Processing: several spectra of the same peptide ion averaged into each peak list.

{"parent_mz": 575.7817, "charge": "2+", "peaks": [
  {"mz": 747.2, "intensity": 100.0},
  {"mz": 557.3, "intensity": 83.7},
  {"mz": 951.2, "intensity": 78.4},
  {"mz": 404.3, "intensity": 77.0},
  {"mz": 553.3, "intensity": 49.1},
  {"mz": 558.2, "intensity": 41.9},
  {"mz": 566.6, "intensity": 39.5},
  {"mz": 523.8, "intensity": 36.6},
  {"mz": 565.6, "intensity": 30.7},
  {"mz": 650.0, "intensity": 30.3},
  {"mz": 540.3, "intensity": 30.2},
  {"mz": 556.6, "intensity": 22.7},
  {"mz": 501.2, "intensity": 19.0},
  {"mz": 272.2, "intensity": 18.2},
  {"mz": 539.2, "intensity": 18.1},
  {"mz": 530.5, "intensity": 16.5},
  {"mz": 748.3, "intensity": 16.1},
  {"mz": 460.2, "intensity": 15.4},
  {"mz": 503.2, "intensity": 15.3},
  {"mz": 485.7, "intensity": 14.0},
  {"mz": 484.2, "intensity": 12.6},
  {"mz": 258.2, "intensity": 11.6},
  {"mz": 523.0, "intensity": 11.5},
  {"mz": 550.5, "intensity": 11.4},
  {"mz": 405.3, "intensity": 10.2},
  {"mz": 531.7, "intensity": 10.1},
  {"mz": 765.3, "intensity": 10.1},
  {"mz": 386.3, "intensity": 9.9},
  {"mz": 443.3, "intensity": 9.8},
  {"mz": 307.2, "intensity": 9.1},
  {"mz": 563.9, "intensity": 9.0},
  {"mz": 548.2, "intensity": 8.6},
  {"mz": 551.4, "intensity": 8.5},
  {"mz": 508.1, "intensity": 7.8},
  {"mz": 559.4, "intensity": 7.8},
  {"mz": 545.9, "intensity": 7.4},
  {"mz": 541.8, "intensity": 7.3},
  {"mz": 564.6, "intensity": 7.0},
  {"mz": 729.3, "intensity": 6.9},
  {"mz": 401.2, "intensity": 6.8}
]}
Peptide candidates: {"AKGEDFVPC(+57.02)K": "high, 99%"}
Calculated monoisotopic mass: 1149.5488 Da | Explained intensity: 50% | Bonds covered: 7 of 9 | Protein's organism: Schizosaccharomyces pombe | Order not shown by the fragments: G3-E4, C9-K10
Matched peaks: 747.2 b(7), 951.2 y(8), 404.3 y(3), 566.6 p-H2O++, 650.0 y(5), 540.3 y(9)++, 501.2 b(5), 748.3 b(7) M+1, 503.2 y(4), 484.2 b(5)-NH3, 405.3 y(3) M+1, 765.3 y(6), 386.3 b(4), 307.2 y(2), 729.3 b(7)-H2O

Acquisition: Origin (species): Schizosaccharomyces pombe. Fragmented using CID. MS2 resolution: low (0.5 m/z tolerance).